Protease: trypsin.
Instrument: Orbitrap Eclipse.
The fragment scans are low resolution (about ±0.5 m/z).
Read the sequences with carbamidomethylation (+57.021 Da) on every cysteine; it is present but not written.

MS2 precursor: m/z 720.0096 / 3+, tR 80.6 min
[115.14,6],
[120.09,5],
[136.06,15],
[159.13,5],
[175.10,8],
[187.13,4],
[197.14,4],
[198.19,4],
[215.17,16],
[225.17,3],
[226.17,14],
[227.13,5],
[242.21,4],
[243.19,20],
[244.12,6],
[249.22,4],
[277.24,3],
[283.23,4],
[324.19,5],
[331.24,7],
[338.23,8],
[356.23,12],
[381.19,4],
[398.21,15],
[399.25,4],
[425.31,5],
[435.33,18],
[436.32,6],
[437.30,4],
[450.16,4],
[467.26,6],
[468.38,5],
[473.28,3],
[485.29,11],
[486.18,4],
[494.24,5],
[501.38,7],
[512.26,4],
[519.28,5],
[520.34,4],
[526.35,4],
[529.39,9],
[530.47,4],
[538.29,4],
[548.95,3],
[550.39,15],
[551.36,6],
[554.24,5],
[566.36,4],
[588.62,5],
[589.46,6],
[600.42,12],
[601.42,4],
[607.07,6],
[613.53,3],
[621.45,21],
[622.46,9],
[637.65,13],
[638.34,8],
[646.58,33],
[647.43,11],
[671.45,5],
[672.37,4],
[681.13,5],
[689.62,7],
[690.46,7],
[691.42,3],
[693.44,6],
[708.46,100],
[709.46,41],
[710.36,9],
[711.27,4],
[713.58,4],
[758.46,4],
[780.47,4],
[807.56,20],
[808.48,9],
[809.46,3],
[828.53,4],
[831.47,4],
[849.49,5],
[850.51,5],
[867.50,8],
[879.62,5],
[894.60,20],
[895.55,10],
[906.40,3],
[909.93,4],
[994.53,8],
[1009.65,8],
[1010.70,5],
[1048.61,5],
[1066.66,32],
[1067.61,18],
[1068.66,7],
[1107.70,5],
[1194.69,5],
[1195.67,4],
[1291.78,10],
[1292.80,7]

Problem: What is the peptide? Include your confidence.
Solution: ELLYCTSPQGDSVSADFLR
Match probability: 0.99
Alternatives: none

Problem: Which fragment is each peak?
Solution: imm F = 120.09, imm Y = 136.06, a2 = 215.17, b2-NH3 = 226.17, b2 = 243.19, b3 = 356.23, y3 = 435.33, y3+i = 436.32, b4-H2O = 501.38, b4 = 519.28, y4 = 550.39, y4+i = 551.36, y5 = 621.45, y5+i = 622.46, y12-H2O(2+) = 637.65, y12(2+) = 646.58, y6 = 708.46, y6+i = 709.46, b6 = 780.47, y7 = 807.56, y7+i = 808.48, b7-H2O = 849.49, b7 = 867.50, y8 = 894.60, y8+i = 895.55, y9 = 1009.65, y9+i = 1010.70, y10 = 1066.66, y10+i = 1067.61, y11 = 1194.69, y11+i = 1195.67, y12 = 1291.78, y12+i = 1292.80

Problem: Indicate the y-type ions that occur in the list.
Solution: y3, y4, y5, y6, y7, y8, y9, y10, y11 and y12.

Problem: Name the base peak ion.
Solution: m/z 708.46 is assigned as y6, that is, the last 6 residues (SADFLR), charge 1+.

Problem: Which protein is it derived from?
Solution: Uncharacterized protein (TGME49_286600, S8FBH9), residues 102 to 120.